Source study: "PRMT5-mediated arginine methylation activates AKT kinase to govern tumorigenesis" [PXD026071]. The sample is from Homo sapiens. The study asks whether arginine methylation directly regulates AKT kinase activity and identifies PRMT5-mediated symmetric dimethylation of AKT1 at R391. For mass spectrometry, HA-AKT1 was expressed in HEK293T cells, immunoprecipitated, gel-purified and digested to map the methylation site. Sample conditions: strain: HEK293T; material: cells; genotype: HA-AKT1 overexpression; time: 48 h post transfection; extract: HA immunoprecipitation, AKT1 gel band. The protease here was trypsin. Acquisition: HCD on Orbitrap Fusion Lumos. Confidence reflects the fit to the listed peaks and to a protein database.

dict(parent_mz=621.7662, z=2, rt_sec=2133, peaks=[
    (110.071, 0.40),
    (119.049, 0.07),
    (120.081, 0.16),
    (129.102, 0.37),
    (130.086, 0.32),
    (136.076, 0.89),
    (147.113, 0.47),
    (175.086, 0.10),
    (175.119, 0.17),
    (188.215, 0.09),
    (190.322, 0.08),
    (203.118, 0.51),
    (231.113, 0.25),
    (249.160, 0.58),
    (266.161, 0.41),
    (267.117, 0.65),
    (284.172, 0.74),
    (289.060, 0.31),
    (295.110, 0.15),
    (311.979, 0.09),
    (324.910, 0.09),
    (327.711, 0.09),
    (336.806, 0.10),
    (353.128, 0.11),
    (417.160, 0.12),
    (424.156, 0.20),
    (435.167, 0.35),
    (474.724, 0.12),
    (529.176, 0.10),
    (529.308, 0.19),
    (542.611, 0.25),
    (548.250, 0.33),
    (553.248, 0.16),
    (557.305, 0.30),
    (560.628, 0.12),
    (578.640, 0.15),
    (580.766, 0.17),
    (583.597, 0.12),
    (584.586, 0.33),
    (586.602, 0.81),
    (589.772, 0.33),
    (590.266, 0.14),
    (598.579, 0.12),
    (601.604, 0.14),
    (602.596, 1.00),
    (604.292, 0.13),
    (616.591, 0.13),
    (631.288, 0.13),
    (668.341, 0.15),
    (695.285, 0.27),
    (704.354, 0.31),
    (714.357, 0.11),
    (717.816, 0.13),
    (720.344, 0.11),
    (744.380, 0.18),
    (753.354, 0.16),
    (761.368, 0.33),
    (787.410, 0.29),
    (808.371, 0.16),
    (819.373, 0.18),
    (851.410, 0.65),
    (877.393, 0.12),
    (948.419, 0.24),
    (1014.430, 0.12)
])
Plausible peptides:
  M[+15.9949]FEDRLC[+47.9847]HK (0.90)
Mods: oxidation on M1 and trioxidation on C7 | Precursor mass error: +0.8 ppm | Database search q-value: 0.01 | Protein match: Glutathione S-transferase class-mu 26 kDa isozyme (P08515) | Order not fixed by the main ion series: M1-F2
Assigned peaks:
y2 284.172
a2 267.117
y1 147.113
y2-H2O 266.161
imm(H) 110.071
y1-H2O 129.102
y3 435.167
y4 548.250
y1-NH3 130.086
y5 704.354
b5 695.285
b2-CH4SO 231.113
y7 948.419
b3 424.156
y6 819.373
b6 808.371
imm(F) 120.081
b2 295.110
b5-CH4SO 631.288